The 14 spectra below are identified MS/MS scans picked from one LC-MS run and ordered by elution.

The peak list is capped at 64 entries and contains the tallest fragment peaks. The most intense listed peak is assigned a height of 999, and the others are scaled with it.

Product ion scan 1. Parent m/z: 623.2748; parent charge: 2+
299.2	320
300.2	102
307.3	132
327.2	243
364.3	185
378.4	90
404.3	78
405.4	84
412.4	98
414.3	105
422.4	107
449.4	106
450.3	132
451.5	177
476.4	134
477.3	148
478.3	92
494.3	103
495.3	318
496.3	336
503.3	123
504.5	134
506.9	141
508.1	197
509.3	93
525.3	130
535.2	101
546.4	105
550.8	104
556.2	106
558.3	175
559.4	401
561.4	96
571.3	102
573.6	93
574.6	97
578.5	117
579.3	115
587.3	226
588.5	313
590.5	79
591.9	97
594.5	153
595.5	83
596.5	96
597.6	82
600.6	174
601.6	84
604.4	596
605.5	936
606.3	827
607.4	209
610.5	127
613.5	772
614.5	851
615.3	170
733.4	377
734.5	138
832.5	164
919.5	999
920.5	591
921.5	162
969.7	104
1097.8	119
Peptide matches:
1. YYSVDDNQNK [90%]
Explained intensity: 30% | Protein match: Nuclear receptor coactivator 7 (Ncoa7, Q6DFV7) | Protein positions: 90-99
Matched peaks:
m/z 299.2: a2
m/z 327.2: b2
m/z 414.3: b3
m/z 495.3: b4-H2O
m/z 503.3: y4
m/z 614.5: parent-H2O++
m/z 733.4: y6
m/z 734.5: y6 M+1
m/z 832.5: y7
m/z 919.5: y8
m/z 920.5: y8 M+1

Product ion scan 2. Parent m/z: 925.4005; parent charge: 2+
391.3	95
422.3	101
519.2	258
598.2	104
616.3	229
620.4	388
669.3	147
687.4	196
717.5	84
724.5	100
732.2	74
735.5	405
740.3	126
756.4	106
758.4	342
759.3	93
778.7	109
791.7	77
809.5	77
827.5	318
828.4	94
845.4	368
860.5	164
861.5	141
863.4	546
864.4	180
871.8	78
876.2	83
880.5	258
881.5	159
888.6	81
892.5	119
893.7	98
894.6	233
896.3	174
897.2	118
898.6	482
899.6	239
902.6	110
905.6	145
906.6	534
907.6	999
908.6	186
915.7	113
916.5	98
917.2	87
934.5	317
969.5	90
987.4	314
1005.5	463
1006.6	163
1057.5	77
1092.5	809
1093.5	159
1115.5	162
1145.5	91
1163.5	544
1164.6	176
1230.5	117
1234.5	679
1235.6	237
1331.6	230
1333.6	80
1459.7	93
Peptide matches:
1. EEEEVAASAAQDTGATDR [90%]
Explained intensity: 62% | Protein match: SLIT and NTRK-like protein 3 (Slitrk3, Q810B9) | Protein positions: 761-778
Matched peaks:
m/z 391.3: y3
m/z 519.2: y5
m/z 598.2: b5-H2O
m/z 616.3: b5
m/z 620.4: y6
m/z 669.3: b6-H2O
m/z 687.4: b6
m/z 732.2: y15++
m/z 735.5: y7
m/z 740.3: b7-H2O
m/z 758.4: b7
m/z 759.3: b7 M+1
m/z 827.5: b8-H2O
m/z 828.4: b8-H2O M+1
m/z 845.4: b8
m/z 863.4: y8
m/z 864.4: y8 M+1
m/z 934.5: y9
m/z 969.5: b10-H2O
m/z 987.4: b10
m/z 1005.5: y10
m/z 1006.6: y10 M+1
m/z 1092.5: y11
m/z 1093.5: y11 M+1
m/z 1115.5: b11
m/z 1145.5: y12-H2O
m/z 1163.5: y12
m/z 1164.6: y12 M+1
m/z 1230.5: b12
m/z 1234.5: y13
m/z 1235.6: y13 M+1
m/z 1331.6: b13
m/z 1333.6: y14
m/z 1459.7: b15

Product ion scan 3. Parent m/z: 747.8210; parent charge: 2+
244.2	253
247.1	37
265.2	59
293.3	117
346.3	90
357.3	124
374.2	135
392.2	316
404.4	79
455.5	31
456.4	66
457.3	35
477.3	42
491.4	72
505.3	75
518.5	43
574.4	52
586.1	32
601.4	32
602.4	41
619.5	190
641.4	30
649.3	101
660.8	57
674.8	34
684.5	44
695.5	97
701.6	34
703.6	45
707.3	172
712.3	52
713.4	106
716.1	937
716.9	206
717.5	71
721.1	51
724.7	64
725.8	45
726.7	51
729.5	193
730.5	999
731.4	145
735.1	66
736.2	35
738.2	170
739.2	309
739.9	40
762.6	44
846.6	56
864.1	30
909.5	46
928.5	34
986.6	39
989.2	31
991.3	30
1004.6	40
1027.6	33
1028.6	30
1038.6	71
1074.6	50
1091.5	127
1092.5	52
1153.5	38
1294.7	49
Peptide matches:
1. HGM[Oxidation]DEFISASPC[Carbamidomethyl]K [90%]
Explained intensity: 17% | Protein match: Calcium-dependent secretion activator 2 (Cadps2, Q8BYR5) | Protein positions: 629-641
Matched peaks:
m/z 404.4: y3
m/z 455.5: y8++
m/z 491.4: y4
m/z 586.1: b5
m/z 649.3: y6
m/z 739.2: parent-H2O++
m/z 762.6: y7
m/z 846.6: b7
m/z 909.5: y8
m/z 986.6: b9-H2O
m/z 1004.6: b9
m/z 1038.6: y9
m/z 1091.5: b10
m/z 1092.5: b10 M+1
m/z 1153.5: y10

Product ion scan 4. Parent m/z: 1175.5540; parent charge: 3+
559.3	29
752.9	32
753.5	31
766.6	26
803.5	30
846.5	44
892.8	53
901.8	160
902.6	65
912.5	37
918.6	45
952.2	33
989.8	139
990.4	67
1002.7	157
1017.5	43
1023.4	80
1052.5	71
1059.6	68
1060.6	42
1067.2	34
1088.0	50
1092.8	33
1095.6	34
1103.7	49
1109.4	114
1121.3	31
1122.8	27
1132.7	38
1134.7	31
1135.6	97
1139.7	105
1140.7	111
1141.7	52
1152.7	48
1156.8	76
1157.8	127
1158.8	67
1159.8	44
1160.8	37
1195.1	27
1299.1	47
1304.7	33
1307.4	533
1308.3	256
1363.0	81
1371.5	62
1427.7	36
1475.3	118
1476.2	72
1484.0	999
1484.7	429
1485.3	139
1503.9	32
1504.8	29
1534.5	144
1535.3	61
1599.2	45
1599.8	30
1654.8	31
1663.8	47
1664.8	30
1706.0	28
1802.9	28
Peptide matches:
1. AQEETPQQPEAAAAVTTPVTPAGHSHPETNSNEK [90%]
Explained intensity: 44% | Protein match: Band 4.1-like protein 1 (Epb41l1, Q9Z2H5) | Protein positions: 14-47
Matched peaks:
m/z 559.3: b5
m/z 752.9: y14++
m/z 901.8: y17++ or b18-H2O++
m/z 912.5: b8
m/z 918.6: y8
m/z 989.8: y29+++
m/z 1002.7: y19++
m/z 1023.4: y30+++
m/z 1059.6: b21++
m/z 1109.4: y32+++
m/z 1307.4: y26++
m/z 1484.0: y29++
m/z 1534.5: y30++
m/z 1802.9: b18-H2O

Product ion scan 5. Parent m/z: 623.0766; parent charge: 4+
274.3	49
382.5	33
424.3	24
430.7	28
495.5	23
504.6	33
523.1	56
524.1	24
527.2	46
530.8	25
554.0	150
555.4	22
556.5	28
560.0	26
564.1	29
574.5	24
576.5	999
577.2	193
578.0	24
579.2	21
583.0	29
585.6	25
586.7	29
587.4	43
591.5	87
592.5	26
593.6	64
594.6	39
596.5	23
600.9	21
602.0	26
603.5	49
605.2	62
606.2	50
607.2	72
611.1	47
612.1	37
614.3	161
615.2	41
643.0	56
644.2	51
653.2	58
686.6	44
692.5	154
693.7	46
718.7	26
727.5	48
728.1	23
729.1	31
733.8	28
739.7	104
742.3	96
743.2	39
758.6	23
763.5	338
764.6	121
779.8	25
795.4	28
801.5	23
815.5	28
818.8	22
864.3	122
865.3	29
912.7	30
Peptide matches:
1. RPEGPPEPM[Oxidation]VVVPVDVEKEDVR [90%]
Explained intensity: 46% | Protein match: Protein-tyrosine kinase 2-beta (Ptk2b, Q9QVP9) | Protein positions: 18-39
Matched peaks:
m/z 274.3: y2
m/z 554.0: b10++
m/z 576.5: y15+++
m/z 692.5: y12++ or b13-H2O++
m/z 739.7: b20+++
m/z 763.5: b7
m/z 764.6: b7 M+1
m/z 864.3: y15++

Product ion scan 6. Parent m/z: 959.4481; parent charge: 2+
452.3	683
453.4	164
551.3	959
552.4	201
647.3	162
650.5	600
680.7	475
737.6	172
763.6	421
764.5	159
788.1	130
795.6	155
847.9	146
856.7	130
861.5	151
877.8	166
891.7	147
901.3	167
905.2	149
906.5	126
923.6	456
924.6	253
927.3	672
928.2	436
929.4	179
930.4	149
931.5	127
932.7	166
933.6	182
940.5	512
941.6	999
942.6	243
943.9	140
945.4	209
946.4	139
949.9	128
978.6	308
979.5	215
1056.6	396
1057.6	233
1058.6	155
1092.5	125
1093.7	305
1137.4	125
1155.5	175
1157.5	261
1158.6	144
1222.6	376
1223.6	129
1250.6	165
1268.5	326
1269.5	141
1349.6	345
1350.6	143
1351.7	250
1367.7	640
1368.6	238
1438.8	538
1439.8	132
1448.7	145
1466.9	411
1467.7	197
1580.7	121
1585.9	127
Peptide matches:
1. FGGAFSEEDSQLVVNYR [99%]
Explained intensity: 53% | Protein match: Tyrosine-protein kinase Mer (Mertk, Q60805) | Protein positions: 529-545
Matched peaks:
m/z 452.3: y3
m/z 453.4: y3 M+1
m/z 551.3: y4
m/z 552.4: y4 M+1
m/z 650.5: y5
m/z 763.6: y6
m/z 764.5: y6 M+1
m/z 891.7: y7
m/z 940.5: b9
m/z 978.6: y8
m/z 979.5: y8 M+1
m/z 1093.7: y9
m/z 1155.5: b11
m/z 1222.6: y10
m/z 1223.6: y10 M+1
m/z 1250.6: b12-H2O
m/z 1268.5: b12
m/z 1269.5: b12 M+1
m/z 1349.6: b13-H2O
m/z 1351.7: y11
m/z 1367.7: b13
m/z 1368.6: b13 M+1
m/z 1438.8: y12
m/z 1439.8: y12 M+1
m/z 1448.7: b14-H2O
m/z 1466.9: b14
m/z 1467.7: b14 M+1
m/z 1580.7: b15
m/z 1585.9: y13

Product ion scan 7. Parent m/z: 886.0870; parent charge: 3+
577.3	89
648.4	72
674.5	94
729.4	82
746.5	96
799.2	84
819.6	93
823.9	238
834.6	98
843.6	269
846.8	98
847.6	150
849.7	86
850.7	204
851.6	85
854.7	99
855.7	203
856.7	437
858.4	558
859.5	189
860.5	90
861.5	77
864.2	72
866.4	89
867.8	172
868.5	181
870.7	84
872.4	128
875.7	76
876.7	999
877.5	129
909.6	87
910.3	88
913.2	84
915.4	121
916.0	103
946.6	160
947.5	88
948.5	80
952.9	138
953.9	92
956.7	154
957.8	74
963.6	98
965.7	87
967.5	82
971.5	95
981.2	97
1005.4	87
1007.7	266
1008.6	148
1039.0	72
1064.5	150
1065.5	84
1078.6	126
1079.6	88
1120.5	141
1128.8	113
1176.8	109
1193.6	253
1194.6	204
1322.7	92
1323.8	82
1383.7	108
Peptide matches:
1. VC[Carbamidomethyl]LQDQHYYSYVELPLAC[Carbamidomethyl]QGGR [90%]
Explained intensity: 18% | Protein match: Plexin-B1 (Plxnb1, Q8CJH3) | Protein positions: 251-272
Matched peaks:
m/z 577.3: y5
m/z 648.4: y6
m/z 729.4: b11++
m/z 843.6: b13++
m/z 858.4: y8
m/z 859.5: y8 M+1
m/z 864.2: b7-NH3
m/z 971.5: y9
m/z 1078.6: y18++
m/z 1120.5: b18++

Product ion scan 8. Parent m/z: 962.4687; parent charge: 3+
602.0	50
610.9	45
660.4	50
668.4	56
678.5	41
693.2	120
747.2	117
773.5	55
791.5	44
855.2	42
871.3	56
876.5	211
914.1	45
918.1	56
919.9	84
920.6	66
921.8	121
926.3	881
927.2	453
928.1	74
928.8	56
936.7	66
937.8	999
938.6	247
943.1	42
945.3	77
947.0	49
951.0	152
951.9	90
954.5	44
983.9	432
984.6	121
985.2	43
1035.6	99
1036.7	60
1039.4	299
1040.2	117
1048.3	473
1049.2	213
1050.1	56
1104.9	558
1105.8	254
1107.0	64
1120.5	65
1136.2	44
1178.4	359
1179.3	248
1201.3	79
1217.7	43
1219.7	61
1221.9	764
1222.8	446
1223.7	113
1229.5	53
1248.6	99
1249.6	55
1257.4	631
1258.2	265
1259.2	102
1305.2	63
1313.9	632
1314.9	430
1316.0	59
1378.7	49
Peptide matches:
1. MQLASFLEDPQYQDQHSLHTEVIR [90%]
Explained intensity: 47% | Protein match: RAB11-binding protein RELCH (Relch, Q148V7) | Protein positions: 1045-1068
Matched peaks:
m/z 660.4: b6-H2O
m/z 678.5: b6
m/z 773.5: b7-H2O
m/z 791.5: b7
m/z 876.5: y22+++
m/z 920.6: b8
m/z 926.3: y15++
m/z 954.5: y8
m/z 983.9: y16++
m/z 1035.6: b9
m/z 1036.7: b9 M+1
m/z 1048.3: y17++
m/z 1104.9: y18++
m/z 1178.4: y19++
m/z 1219.7: y10
m/z 1221.9: y20++
m/z 1248.6: y21-NH3++ or y21-H2O++
m/z 1257.4: y21++
m/z 1313.9: y22++

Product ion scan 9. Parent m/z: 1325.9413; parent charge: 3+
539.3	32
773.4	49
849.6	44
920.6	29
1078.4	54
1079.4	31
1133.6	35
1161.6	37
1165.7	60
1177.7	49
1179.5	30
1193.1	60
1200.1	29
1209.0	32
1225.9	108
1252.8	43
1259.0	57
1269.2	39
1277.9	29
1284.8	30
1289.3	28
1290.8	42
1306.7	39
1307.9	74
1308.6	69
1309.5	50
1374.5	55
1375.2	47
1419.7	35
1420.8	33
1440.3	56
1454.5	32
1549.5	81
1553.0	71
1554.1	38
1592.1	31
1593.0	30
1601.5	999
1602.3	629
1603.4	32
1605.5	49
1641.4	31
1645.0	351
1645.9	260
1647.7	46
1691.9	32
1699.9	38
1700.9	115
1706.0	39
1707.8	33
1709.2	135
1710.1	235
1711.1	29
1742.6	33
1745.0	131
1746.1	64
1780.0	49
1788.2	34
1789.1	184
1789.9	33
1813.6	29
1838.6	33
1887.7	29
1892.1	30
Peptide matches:
1. TVVVSAESPPQM[Oxidation]DESSC[Carbamidomethyl]PSHQTWLEGAEATALAC[Carbamidomethyl]SAR [90%]
Explained intensity: 13% | Protein match: Intercellular adhesion molecule 5 (Icam5, Q60625) | Protein positions: 656-692
Matched peaks:
m/z 539.3: b6-H2O
m/z 773.4: b8
m/z 849.6: y8
m/z 920.6: y9
m/z 1306.7: y13
m/z 1419.7: y14
m/z 1420.8: y14 M+1
m/z 1710.1: y31++
m/z 1789.1: y33++

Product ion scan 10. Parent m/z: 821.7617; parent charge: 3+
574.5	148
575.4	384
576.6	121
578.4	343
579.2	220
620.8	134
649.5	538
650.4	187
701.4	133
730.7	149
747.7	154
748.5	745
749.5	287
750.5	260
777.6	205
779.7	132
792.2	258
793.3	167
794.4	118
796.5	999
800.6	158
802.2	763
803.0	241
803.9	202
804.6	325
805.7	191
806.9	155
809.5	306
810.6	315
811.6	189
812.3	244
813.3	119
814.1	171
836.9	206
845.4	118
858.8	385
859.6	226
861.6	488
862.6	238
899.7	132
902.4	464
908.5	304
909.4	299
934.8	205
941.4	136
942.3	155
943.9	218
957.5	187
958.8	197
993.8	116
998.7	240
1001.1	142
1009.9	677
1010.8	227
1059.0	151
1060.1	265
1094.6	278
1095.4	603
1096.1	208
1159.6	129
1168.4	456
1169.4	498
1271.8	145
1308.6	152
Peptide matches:
1. KFAVSQMSSLLDSAHLVASSTQR [99%]
Explained intensity: 39% | Protein match: AP-3 complex subunit delta-1 (Ap3d1, O54774) | Protein positions: 453-475
Matched peaks:
m/z 578.4: y5
m/z 649.5: y6
m/z 650.4: y6 M+1
m/z 748.5: y7
m/z 802.2: b15++
m/z 836.9: y16++
m/z 858.8: b16++
m/z 861.6: y8
m/z 862.6: y8 M+1
m/z 902.4: y17++
m/z 908.5: b17++
m/z 943.9: b18++
m/z 998.7: y9
m/z 1009.9: y19++
m/z 1059.0: y20++
m/z 1094.6: y21++
m/z 1168.4: y22++
m/z 1271.8: y12

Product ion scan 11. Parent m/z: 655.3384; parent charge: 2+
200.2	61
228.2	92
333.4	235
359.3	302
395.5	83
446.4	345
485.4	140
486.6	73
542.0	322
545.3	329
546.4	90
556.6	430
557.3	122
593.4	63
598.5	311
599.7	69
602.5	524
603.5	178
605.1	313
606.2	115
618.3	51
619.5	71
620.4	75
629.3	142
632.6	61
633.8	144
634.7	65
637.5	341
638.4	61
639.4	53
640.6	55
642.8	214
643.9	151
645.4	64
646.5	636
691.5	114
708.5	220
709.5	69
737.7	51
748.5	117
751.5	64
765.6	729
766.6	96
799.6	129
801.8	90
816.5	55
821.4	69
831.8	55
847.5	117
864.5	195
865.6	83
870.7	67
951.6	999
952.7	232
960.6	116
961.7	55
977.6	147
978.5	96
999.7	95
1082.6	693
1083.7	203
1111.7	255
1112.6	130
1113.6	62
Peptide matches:
1. NLMWYGVLGTR [99%]
Explained intensity: 65% | Protein match: Diacylglycerol kinase eta (Dgkh, D3YXJ0) | Protein positions: 796-806
Matched peaks:
m/z 200.2: a2
m/z 228.2: b2
m/z 333.4: y3
m/z 359.3: b3
m/z 446.4: y4
m/z 542.0: y9++
m/z 545.3: b4 or y5
m/z 598.5: y10++
m/z 602.5: y6
m/z 603.5: y6 M+1
m/z 646.5: parent-H2O++
m/z 691.5: b5-NH3
m/z 708.5: b5
m/z 709.5: b5 M+1
m/z 748.5: y7-NH3 or b6-NH3
m/z 765.6: y7
m/z 766.6: y7 M+1
m/z 847.5: b7-NH3
m/z 864.5: b7
m/z 865.6: b7 M+1
m/z 951.6: y8
m/z 952.7: y8 M+1
m/z 960.6: b8-NH3
m/z 961.7: b8-NH3 M+1
m/z 977.6: b8
m/z 978.5: b8 M+1
m/z 1082.6: y9
m/z 1083.7: y9 M+1

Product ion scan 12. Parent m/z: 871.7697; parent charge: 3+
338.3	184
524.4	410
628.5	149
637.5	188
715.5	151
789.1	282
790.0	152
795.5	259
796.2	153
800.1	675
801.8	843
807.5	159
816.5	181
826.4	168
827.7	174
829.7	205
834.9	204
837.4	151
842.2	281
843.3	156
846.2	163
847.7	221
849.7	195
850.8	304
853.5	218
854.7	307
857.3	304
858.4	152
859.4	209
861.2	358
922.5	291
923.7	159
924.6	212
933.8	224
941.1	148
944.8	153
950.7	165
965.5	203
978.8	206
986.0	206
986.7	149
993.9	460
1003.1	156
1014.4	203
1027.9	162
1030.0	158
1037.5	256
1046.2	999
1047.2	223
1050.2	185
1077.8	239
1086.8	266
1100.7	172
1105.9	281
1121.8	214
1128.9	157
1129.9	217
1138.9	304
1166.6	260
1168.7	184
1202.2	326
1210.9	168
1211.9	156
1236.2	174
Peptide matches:
1. LTQVSVGQTSVYALDENGNLWYR [90%]
Explained intensity: 22% | Protein match: Tectonin beta-propeller repeat-containing protein 1 (Tecpr1, Q80VP0) | Protein positions: 1041-1063
Matched peaks:
m/z 338.3: y2
m/z 524.4: y3
m/z 628.5: b6
m/z 637.5: y4
m/z 795.5: b8-H2O
m/z 850.8: y14++
m/z 922.5: y7
m/z 923.7: y7 M+1
m/z 993.9: y17++
m/z 1086.8: y19++
m/z 1100.7: b11
m/z 1138.9: b21++
m/z 1166.6: y9

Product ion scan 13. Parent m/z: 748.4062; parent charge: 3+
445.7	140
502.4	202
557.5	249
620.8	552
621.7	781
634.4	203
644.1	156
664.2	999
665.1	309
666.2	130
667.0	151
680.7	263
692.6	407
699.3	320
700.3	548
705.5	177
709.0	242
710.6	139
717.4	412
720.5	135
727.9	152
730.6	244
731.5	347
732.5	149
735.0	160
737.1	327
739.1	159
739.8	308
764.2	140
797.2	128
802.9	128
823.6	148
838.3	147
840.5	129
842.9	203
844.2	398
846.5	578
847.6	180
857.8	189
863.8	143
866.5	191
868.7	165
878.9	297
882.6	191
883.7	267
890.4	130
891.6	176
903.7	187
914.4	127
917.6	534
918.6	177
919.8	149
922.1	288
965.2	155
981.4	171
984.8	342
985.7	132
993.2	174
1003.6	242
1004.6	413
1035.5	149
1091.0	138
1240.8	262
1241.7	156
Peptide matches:
1. DHLLPQWIPLLAEC[Carbamidomethyl]PAITR [99%]
Explained intensity: 37% | Protein match: DENN domain-containing protein 5B (Dennd5b, A2RSQ0) | Protein positions: 1215-1233
Matched peaks:
m/z 502.4: b8++
m/z 557.5: y5
m/z 620.8: y11++
m/z 664.2: b11++
m/z 699.3: b12++
m/z 717.4: y6
m/z 764.2: b13++
m/z 844.2: b14++
m/z 846.5: y7
m/z 847.6: y7 M+1
m/z 917.6: y8
m/z 918.6: y8 M+1
m/z 984.8: b17++
m/z 1003.6: b8
m/z 1035.5: b18++
m/z 1240.8: y11
m/z 1241.7: y11 M+1

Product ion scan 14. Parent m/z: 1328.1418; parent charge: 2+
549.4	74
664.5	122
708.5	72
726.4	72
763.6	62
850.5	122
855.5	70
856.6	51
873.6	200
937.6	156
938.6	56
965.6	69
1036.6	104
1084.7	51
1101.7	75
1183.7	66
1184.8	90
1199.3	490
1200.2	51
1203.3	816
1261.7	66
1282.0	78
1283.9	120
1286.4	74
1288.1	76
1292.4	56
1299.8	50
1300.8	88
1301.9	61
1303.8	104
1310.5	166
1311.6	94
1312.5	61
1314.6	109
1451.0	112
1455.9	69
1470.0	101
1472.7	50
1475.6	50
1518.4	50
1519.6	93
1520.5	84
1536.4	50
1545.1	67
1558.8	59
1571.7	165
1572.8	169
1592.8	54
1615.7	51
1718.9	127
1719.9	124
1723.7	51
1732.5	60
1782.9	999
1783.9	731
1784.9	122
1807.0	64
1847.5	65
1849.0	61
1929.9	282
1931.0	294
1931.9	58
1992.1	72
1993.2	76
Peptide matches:
1. EEPVSLAFPNPYQFVSSVDYNPR [99%]
Explained intensity: 58% | Protein match: Adhesion G protein-coupled receptor L1 (Adgrl1, Q80TR1) | Protein positions: 350-372
Matched peaks:
m/z 549.4: y4
m/z 664.5: y5
m/z 708.5: b7-H2O
m/z 726.4: b7
m/z 763.6: y6
m/z 850.5: y7
m/z 855.5: b8-H2O
m/z 873.6: b8
m/z 937.6: y8
m/z 938.6: y8 M+1
m/z 965.6: y16++
m/z 1036.6: y9
m/z 1084.7: b10
m/z 1183.7: y10
m/z 1199.3: y21++
m/z 1455.9: b13-NH3
m/z 1472.7: b13
m/z 1571.7: y13
m/z 1572.8: y13 M+1
m/z 1718.9: b15
m/z 1719.9: b15 M+1
m/z 1782.9: y15
m/z 1783.9: y15 M+1
m/z 1929.9: y16
m/z 1931.0: y16 M+1
m/z 1992.1: b18
m/z 1993.2: b18 M+1

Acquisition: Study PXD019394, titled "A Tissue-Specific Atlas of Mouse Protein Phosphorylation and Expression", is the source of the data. organism=Mus musculus. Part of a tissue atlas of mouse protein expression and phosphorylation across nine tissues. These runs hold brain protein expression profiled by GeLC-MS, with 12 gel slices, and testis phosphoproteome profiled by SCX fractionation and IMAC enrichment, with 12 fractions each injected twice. The enzyme used for digestion was trypsin. Fragment spectra were generated by CID and measured on LTQ Orbitrap. Fragment m/z values are accurate only to about 0.5.